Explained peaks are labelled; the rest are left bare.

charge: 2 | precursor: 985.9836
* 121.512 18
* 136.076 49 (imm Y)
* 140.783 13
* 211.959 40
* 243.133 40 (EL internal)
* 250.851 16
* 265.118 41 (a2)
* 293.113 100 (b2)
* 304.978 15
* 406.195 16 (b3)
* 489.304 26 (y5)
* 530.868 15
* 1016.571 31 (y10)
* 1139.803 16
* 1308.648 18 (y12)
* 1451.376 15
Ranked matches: {"YELEQYEADDIIGTLAK": "highly likely"}
PTMs: none | Molecular formula: C88H135N19O32 | Explained intensity: 68%

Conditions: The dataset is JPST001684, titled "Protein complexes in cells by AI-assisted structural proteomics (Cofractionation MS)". Sample origin: Bacillus subtilis subsp. subtilis str. 168. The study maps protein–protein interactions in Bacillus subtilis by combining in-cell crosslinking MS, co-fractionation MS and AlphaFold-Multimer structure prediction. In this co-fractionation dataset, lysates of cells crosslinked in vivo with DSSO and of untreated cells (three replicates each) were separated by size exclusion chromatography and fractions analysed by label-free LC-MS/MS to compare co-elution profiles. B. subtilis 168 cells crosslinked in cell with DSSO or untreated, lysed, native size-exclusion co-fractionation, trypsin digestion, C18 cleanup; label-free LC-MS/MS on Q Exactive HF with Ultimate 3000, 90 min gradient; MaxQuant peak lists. The sample: strain: 168. The proteins underwent trypsin digestion.